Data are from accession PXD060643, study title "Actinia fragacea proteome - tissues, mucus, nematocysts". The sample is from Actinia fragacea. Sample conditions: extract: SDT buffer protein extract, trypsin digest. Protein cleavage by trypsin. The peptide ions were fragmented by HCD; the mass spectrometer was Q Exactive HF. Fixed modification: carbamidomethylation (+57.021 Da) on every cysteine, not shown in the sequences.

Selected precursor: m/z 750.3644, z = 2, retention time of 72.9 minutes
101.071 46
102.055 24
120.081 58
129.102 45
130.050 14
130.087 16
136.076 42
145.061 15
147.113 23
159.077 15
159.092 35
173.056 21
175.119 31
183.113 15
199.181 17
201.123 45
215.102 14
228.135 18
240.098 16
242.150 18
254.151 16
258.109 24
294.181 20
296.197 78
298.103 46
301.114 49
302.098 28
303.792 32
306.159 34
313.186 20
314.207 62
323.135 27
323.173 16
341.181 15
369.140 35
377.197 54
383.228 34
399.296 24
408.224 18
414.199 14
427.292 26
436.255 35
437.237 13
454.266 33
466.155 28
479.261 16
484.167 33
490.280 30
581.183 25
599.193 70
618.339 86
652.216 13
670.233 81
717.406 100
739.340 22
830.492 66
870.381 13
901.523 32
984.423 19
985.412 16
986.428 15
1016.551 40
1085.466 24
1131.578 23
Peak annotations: 101.071 Q immonium, 102.055 E immonium, 175.119 y1, 228.135 int VQ, 240.098 int GEA-H2O, 242.150 int QI, 258.109 int GEA, 298.103 b3, 302.098 int ADD, 306.159 y2, 313.186 int QIA, 369.140 b4, 377.197 y3, 466.155 b5-H2O, 484.167 b5, 490.280 y4, 581.183 b6-H2O, 599.193 b6, 618.339 y5, 652.216 b7-H2O, 670.233 b7, 717.406 y6, 830.492 y7, 901.523 y8, 1016.551 y9, 1131.578 y10
Proposed peptide: [Gln->pyro-Glu]-QGEADDALVQIAMR (high, 99%)
Theoretical neutral mass: 1498.7086 Da; Mass error: +3.8 ppm; Intensity explained: 50%; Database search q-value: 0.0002; Order not shown by the fragments: Q1-E3